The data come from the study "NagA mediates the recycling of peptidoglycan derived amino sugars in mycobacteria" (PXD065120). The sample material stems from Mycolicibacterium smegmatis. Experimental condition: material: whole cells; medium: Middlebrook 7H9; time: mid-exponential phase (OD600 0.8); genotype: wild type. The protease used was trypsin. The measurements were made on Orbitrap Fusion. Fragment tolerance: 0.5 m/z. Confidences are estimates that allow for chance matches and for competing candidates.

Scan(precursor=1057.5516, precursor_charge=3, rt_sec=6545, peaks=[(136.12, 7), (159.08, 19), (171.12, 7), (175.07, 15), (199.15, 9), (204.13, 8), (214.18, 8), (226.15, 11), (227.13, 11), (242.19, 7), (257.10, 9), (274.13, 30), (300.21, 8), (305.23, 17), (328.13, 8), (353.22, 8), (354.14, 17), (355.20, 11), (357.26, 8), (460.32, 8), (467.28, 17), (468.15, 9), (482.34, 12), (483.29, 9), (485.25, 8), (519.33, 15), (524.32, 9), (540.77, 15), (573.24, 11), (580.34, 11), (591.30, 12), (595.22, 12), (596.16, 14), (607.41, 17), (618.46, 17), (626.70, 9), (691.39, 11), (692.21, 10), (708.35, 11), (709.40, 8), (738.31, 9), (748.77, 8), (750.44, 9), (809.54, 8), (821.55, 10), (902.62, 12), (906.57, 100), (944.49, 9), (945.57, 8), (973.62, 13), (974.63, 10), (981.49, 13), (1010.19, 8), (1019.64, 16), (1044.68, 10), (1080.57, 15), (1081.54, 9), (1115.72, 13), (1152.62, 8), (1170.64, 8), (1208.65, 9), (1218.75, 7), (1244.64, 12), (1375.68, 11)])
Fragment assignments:
| m/z | ion |
|---|---|
| 305.23 | y3 |
| 618.46 | y6 |
| 1019.64 | b19-H2O++ |
| 1080.57 | a10 |
| 519.33 | y5 |
| 1115.72 | y12 |
| 973.62 | y10 |
| 902.62 | y9 |
| 1244.64 | y13 |
| 1375.68 | y27++ |
| 974.63 | y10 M+1 |
| 1044.68 | y11 |
| 199.15 | a2 |
| 750.44 | b7 |
| 204.13 | y2 |
| 1218.75 | b24-H2O++ |
Potential peptides:
  LLPPQNSPC[Carbamidomethyl]TVVATFDSVEAAANAVVTITGK - very likely
Modifications: carbamidomethylation on C9; Monoisotopic mass: 3169.6329 Da; Matched intensity: 24%; Bond coverage: 11 of 30; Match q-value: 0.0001; From protein: Glycolate oxidase FAD-linked subunit (MSMEI_4909, I7FRG0); Taxon: Mycolicibacterium smegmatis; Neutral mass: 3169.633 Da; Residues the ladder does not order: L1-P4, Q5-S7, P8-V18, N23-V25, T27-I28, G30-K31